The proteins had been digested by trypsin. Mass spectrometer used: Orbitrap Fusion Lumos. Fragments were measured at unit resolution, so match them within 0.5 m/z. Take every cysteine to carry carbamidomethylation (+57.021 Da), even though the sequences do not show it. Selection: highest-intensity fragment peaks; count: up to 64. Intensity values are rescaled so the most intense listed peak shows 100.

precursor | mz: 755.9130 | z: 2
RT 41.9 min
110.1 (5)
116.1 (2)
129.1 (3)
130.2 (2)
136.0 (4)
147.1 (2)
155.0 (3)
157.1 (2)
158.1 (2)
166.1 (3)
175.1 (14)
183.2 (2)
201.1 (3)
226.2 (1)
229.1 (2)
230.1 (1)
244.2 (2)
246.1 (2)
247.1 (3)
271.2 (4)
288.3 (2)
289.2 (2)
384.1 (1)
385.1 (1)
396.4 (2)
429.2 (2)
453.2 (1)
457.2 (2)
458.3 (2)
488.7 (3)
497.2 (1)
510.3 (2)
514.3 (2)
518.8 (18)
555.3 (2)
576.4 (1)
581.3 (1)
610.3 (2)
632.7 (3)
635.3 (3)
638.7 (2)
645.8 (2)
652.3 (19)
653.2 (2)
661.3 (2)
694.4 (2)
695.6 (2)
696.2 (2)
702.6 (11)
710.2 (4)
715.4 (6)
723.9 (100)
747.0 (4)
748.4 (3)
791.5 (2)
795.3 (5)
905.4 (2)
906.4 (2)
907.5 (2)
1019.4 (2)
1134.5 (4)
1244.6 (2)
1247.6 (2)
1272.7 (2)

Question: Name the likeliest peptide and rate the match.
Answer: VM(ox)IDNNRPPAVLR
Confidence in the match: high
Lower-ranked matches: -

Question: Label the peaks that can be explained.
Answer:
ion	m/z
y1	175.1
b2-H2O	229.1
b2	247.1
y2-NH3	271.2
y9++	518.8
y11++	632.7
y6-NH3	635.3
y6	652.3
y6 isotope	653.2
prec-H2O++	747.0
y9-NH3	1019.4
y10-NH3	1134.5